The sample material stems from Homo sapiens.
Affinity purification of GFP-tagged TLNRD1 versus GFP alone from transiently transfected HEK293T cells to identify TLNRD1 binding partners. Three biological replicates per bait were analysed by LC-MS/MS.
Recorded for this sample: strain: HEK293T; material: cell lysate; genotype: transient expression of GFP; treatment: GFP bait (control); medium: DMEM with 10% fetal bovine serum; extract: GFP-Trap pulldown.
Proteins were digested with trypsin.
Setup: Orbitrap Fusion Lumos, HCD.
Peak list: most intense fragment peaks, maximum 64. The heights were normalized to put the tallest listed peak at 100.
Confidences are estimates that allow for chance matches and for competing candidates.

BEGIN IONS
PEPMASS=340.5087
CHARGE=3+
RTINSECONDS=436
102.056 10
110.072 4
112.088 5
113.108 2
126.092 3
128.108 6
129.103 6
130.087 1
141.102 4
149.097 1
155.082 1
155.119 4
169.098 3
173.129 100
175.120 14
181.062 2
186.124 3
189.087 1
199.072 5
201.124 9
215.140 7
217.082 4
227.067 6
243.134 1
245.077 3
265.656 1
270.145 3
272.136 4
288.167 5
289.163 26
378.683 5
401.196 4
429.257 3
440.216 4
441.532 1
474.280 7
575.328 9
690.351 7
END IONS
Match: SLEDTK(cam)NR (90%)
Modifications: carbamidomethylation on K6
Elemental formula: C40H70N14O17
Precursor mass error: -0.1 ppm
Cleavages seen: 6 of 7
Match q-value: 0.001
Marked peaks: 175.12 is y1, 289.16 is y2, 474.28 is y3, 575.33 is y4, 288.17 is y4^2+, 690.35 is y5, 201.12 is b2, 272.14 is y2-NH3, 401.20 is y6-H2O^2+, 173.13 is a2, 189.09 is int(DT-CO), 199.07 is int(DT-H2O), 215.14 is int(LE-CO), 217.08 is int(DT), 227.07 is int(ED-H2O), 243.13 is int(LE), 245.08 is int(ED), 102.06 is Imm-E, 112.09 is Imm-R-NH3